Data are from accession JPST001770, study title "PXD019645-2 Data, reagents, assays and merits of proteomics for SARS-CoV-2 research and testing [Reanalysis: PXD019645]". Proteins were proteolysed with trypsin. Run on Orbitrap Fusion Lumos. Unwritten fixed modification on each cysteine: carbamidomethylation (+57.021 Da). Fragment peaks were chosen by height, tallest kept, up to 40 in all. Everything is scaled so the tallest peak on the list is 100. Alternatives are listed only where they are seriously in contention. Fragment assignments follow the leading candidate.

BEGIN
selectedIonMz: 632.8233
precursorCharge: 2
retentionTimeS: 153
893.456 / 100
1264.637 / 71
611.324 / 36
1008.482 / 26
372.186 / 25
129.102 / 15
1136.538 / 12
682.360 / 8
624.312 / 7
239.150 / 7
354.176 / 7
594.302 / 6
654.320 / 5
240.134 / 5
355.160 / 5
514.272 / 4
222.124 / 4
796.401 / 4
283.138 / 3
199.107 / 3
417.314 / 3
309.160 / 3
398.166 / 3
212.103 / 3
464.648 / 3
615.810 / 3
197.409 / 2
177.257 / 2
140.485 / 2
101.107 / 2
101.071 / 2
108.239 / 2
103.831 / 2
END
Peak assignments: 101.071 = immonium Q | 101.107 = a(1) | 212.103 = int(PN) | 239.150 = b(2)-H2O | 240.134 = b(2)-NH3 | 283.138 = b(5)-H2O++ | 354.176 = b(3)-H2O | 355.160 = b(3)-NH3 | 372.186 = b(3) | 398.166 = int(DPNA) | 514.272 = y(4) | 594.302 = y(5)-NH3 | 611.324 = y(5) | 624.312 = parent-NH3++ | 654.320 = b(6) | 682.360 = y(6) | 796.401 = y(7) | 893.456 = y(8) | 1008.482 = y(9) | 1136.538 = y(10) | 1264.637 = parent
Top candidate: KQDPNAPPQNR, firm, 99%
Modified residues: none
Molecular formula: C52H85N19O18
Calculated mass: 1263.6320 Da
Explained intensity: 88%
Bonds covered: 7 of 10
Stretches of unproven order: P8-R11